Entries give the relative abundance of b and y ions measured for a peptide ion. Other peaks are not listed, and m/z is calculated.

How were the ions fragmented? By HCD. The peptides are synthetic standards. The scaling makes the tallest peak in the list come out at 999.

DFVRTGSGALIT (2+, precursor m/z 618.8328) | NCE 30
120.066 70 y1
233.150 170 y2
263.103 40 b2
410.701 30 b8(2+)
446.220 120 b9(2+)
502.762 50 b10(2+)
518.272 40 b4
618.346 100 y7
763.373 10 b7
820.395 60 b8
875.495 10 y9
891.432 490 b9
974.563 10 y10
1004.516 999 b10
1117.600 50 b11

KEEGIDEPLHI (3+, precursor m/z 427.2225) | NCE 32
132.102 330 y1
240.152 260 y4(2+)
258.145 120 b2
269.161 999 y2
279.150 60 b5(2+)
382.245 200 y3
387.187 90 b3
444.209 410 b4
479.298 569 y4
557.293 220 b5
672.320 280 b6
723.367 110 y6
801.362 20 b7

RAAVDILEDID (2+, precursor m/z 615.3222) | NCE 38
134.045 20 y1
247.129 100 y2
299.183 20 b3
313.685 20 b6(2+)
398.251 70 b4
513.278 929 b5
626.362 859 b6
739.446 330 b7
868.489 160 b8
983.516 999 b9

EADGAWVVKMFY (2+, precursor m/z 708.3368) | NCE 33
182.081 897 y1
201.087 230 b2
316.114 102 b3
329.150 794 y2
373.135 256 b4
444.173 410 b5
460.190 115 y3
588.285 999 y4
630.252 205 b6
687.353 807 y5
729.320 307 b7
786.422 448 y6
828.389 192 b8
972.501 538 y7
1087.524 371 b10

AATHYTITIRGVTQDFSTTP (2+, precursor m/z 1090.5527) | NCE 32
116.071 260 y1
143.081 40 b2
217.118 310 y2
244.129 70 b3
381.188 819 b4
544.251 619 b5
593.322 40 b11(2+)
645.299 310 b6
693.380 260 b13(2+)
757.410 150 b14(2+)
758.383 160 b7
814.923 999 b15(2+)
859.431 100 b8
888.457 480 b16(2+)
931.973 440 b17(2+)
968.992 50 y17(2+)
982.497 120 b18(2+)
1033.021 120 b19(2+)
1128.616 130 b10
1208.591 90 y11
1284.706 200 b12
1321.675 90 y12
1385.754 130 b13
1422.722 230 y13
1513.812 60 b14
1535.806 130 y14
1628.839 200 b15
1636.854 330 y15
1799.917 180 y16